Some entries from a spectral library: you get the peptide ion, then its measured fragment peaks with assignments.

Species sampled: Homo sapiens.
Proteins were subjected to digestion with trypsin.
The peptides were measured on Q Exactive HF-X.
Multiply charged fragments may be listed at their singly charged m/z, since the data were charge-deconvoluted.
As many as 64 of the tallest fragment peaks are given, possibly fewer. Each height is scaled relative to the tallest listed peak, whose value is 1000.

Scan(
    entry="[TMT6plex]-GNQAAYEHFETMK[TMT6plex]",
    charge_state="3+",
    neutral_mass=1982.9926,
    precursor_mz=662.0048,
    msms={101.07: (61, "imm Q"), 110.07: (915, "imm H"), 112.11: 65, 115.09: 50, 136.08: (78, "imm Y"), 173.15: 53, 175.12: 61, 199.11: 57, 227.10: 135, 230.10: 85, 230.17: (826, "cleaved tag"), 237.17: 58, 258.09: 110, 275.12: 58, 289.08: 60, 301.24: 201, 324.16: 52, 329.24: 445, 376.28: (426, "y1"), 386.15: 64, 386.26: 167, 393.23: 78, 455.32: 139, 473.33: 1000, 485.33: 50, 506.32: 189, 526.39: 115, 527.34: 47, 529.29: (60, "b3"), 554.39: 185, 555.34: 350, 584.36: 103, 600.33: (84, "b4"), 601.39: 48, 608.36: (69, "y3"), 666.35: 83, 671.37: (149, "b5"), 700.46: 58, 721.41: 110, 737.41: (76, "y4"), 752.49: 56, 761.42: 49, 780.48: 120, 795.39: 71, 834.43: (76, "b6"), 843.41: 77, 858.47: 241, 871.41: 227, 884.48: (88, "y5"), 908.45: 48, 963.47: (121, "b7"), 980.47: 57, 1008.47: 96, 1084.57: 58, 1100.53: (47, "b8"), 1183.64: 48, 1225.67: 139, 1434.78: 56, 1462.78: 235, 1533.85: 105, 1561.85: 150, 1637.95: 93, 1787.94: 61, 1984.08: 474}
)
Confidence: 99%

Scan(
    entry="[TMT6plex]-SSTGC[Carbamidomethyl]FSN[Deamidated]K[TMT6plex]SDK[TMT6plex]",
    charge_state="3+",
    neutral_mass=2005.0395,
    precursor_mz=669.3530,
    msms={155.13: 18, 173.15: 29, 176.16: 27, 186.15: 16, 188.16: 12, 230.17: (252, "cleaved tag"), 273.21: 14, 289.21: (15, "a1"), 301.21: 25, 317.20: (31, "b1"), 341.18: 19, 376.28: (128, "y1"), 386.26: 16, 404.23: (20, "b2"), 429.30: 18, 455.32: 19, 477.83: 25, 500.34: 25, 505.28: (22, "b3"), 560.32: (25, "y3-18"), 578.33: (50, "y3"), 583.87: 18, 597.36: 20, 694.34: (17, "a5"), 698.48: 19, 722.33: (26, "b5"), 777.47: 29, 778.47: 52, 780.47: 16, 781.47: 46, 795.49: 36, 841.41: (16, "a6"), 866.53: 16, 869.40: (18, "b6"), 935.59: (497, "y4"), 956.44: (32, "b7"), 974.45: 41, 1004.61: 31, 1050.62: (64, "y5"), 1071.46: (182, "b8"), 1136.70: 34, 1139.71: 55, 1182.64: 12, 1183.62: 12, 1294.82: 316, 1428.72: (17, "b9"), 1473.65: 14, 1502.78: 16, 1602.82: (19, "y10"), 1631.78: 71, 1648.79: 29, 1672.77: 15, 1689.80: 19, 1689.86: (18, "y11"), 1691.79: 24, 1697.81: 27, 1776.88: 56, 1830.91: 37, 1832.91: 46, 1848.92: 297, 1851.93: 226, 1963.03: 22, 1988.04: 57, 2006.05: (1000, "p")}
)
Confidence: 99%

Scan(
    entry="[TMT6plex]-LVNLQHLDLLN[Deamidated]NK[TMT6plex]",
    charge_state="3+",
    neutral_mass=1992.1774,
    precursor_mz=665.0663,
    msms={101.07: (82, "imm Q"), 110.07: (1000, "imm H"), 120.08: 73, 136.08: 36, 159.09: 21, 173.15: 31, 175.12: 43, 175.16: 23, 183.11: 22, 188.16: 23, 201.12: (20, "internal-LD-28"), 221.10: 46, 223.16: (67, "internal-HL-28"), 227.10: 21, 229.12: (32, "internal-LD"), 230.17: (642, "cleaved tag"), 248.18: 96, 249.10: 33, 251.15: (80, "internal-HL"), 301.24: 68, 313.24: 38, 315.26: (68, "a1"), 329.24: 99, 330.27: 22, 343.25: (147, "b1"), 348.17: 67, 366.18: (141, "internal-HLD"), 376.28: (209, "y1"), 414.33: (20, "a2"), 442.32: (153, "b2"), 445.79: 26, 446.29: 34, 473.29: (43, "y2-17"), 477.21: 33, 479.26: (23, "internal-HLDL"), 490.32: (654, "y2"), 528.37: (20, "a3"), 556.37: (565, "b3"), 588.32: (41, "y3-17"), 605.35: (452, "y3"), 624.43: 25, 641.46: (102, "a4"), 669.45: (371, "b4"), 686.48: 107, 718.43: (169, "y4"), 748.46: 29, 769.51: (119, "a5"), 797.51: (706, "b5"), 831.51: (82, "y5"), 889.54: 47, 906.57: (82, "a6"), 917.54: (61, "b6-17"), 934.57: (298, "b6"), 946.54: (141, "y6"), 1002.55: 21, 1019.66: (23, "a7"), 1047.65: (47, "b7"), 1059.62: (51, "y7"), 1145.65: (88, "b8-17"), 1162.68: (597, "b8"), 1196.69: (22, "y8"), 1275.76: (31, "b9"), 1301.78: 36, 1993.18: (43, "p")}
)
Confidence: 99%

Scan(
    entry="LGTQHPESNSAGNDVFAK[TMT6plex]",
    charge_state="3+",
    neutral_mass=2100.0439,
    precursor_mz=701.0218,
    msms={101.07: (26, "imm Q"), 110.07: (84, "imm H"), 120.08: (114, "imm F"), 159.08: (34, "internal-GT"), 171.11: (27, "b2"), 172.07: (57, "internal-GN"), 175.12: 39, 187.11: 28, 191.12: 16, 200.10: 26, 202.08: (32, "internal-SN"), 214.37: 38, 219.15: 16, 226.12: 17, 227.10: (29, "internal-PE"), 230.08: (64, "internal-ND"), 230.17: (221, "cleaved tag"), 235.12: (26, "internal-HP"), 243.11: (21, "internal-AGN"), 248.18: 20, 249.10: 15, 269.09: 19, 270.07: 28, 287.10: (100, "internal-GND"), 323.14: 32, 341.14: 27, 358.14: (42, "internal-AGND"), 376.28: (470, "y1"), 396.20: 15, 424.19: (17, "internal-GTQH"), 428.18: (31, "internal-PESN"), 447.31: (631, "y2"), 491.27: 17, 509.28: (97, "a5"), 515.21: (17, "internal-PESNS"), 519.27: (23, "b5-18"), 537.28: (179, "b5"), 559.29: 42, 594.38: (1000, "y3"), 630.33: 57, 673.37: 19, 693.45: (132, "y4"), 763.37: (33, "b7"), 808.48: (54, "y5"), 872.34: 37, 920.38: 16, 946.44: (37, "b9-18"), 964.45: (41, "b9"), 979.54: (24, "y7"), 1006.46: 17, 1015.46: 30, 1033.47: (124, "b10-18"), 1051.48: (97, "b10"), 1059.49: 16, 1077.50: 19, 1104.50: (43, "b11-18"), 1122.52: (40, "b11"), 1179.54: (55, "b12"), 1303.78: 32, 1408.60: (27, "b14"), 1518.98: 44, 2003.11: 18, 2021.13: 33, 2102.09: 25}
)
Confidence: 99%

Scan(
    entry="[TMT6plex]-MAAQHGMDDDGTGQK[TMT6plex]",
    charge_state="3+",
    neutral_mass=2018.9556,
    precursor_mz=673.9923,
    msms={101.07: (62, "imm Q"), 110.07: (881, "imm H"), 113.07: 31, 138.05: 30, 158.09: 32, 173.15: 40, 175.12: 97, 189.07: (31, "internal-GM"), 195.09: (81, "internal-HG"), 230.17: (642, "cleaved tag"), 303.18: 56, 313.24: 30, 330.27: 33, 333.22: (30, "a1"), 361.21: (73, "b1"), 376.28: (449, "y1"), 432.25: (151, "b2"), 487.31: (52, "y2-17"), 493.31: 34, 493.82: 76, 503.29: (408, "b3"), 504.33: (236, "y2"), 520.31: 138, 561.36: (320, "y3"), 576.32: 47, 603.35: (164, "a4"), 610.33: 46, 631.34: (1000, "b4"), 642.86: 36, 646.44: 38, 656.43: 45, 657.41: 36, 663.40: 29, 719.43: (336, "y5"), 723.38: 65, 740.41: (157, "a5"), 751.38: (44, "b5-17"), 768.40: (459, "b5"), 797.43: (42, "a6"), 808.40: (48, "b6-17"), 825.42: (748, "b6"), 834.45: (145, "y6"), 928.47: (46, "a7"), 949.48: (116, "y7"), 956.47: (69, "b7"), 986.62: 29, 1046.49: (29, "y8-18"), 1064.51: (132, "y8"), 1071.49: (169, "b8"), 1186.52: (100, "b9"), 1189.47: 38, 1190.60: 53, 1192.48: 90, 1195.54: (42, "y9"), 1252.57: (124, "y10"), 1283.53: (46, "b10-18"), 1301.55: (177, "b10"), 1347.61: 280, 1347.72: 484, 1359.57: 67, 1441.60: (34, "b12-18"), 1862.98: 31, 1957.09: 35, 2001.95: 80}
)
Confidence: 99%

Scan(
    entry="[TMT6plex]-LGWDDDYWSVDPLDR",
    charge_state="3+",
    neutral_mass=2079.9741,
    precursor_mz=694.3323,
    msms={101.07: 86, 102.05: 58, 110.07: 162, 120.08: 646, 124.09: 82, 132.08: 74, 136.08: (483, "imm Y"), 143.08: 166, 159.09: (818, "imm W"), 159.11: 68, 166.09: 58, 175.12: (334, "y1"), 181.10: 65, 183.11: 75, 183.15: 57, 184.10: 117, 213.09: 100, 226.12: 108, 229.12: 59, 230.17: (538, "cleaved tag"), 248.18: 134, 301.24: 76, 329.24: 307, 341.15: 112, 376.28: 281, 398.17: 71, 400.28: (72, "b2"), 447.31: 66, 483.26: (102, "y4-17"), 489.36: 153, 500.28: (1000, "y4"), 503.28: 146, 517.24: 102, 545.24: 72, 555.33: 297, 586.36: (60, "b3"), 615.31: (123, "y5"), 626.42: 133, 634.32: 134, 643.39: 65, 685.50: 107, 701.33: 57, 701.38: (114, "b4"), 714.38: (62, "y6"), 732.41: 64, 755.46: 86, 762.38: 158, 778.43: 158, 796.44: 155, 801.41: (211, "y7"), 816.41: (104, "b5"), 868.55: 77, 876.42: 118, 877.41: 91, 883.49: 111, 926.55: 126, 931.44: (654, "b6"), 940.51: 124, 981.63: 65, 1066.50: (84, "a7"), 1094.50: (127, "b7"), 1250.68: 159, 1349.75: 69, 2081.36: 61}
)
Confidence: 99%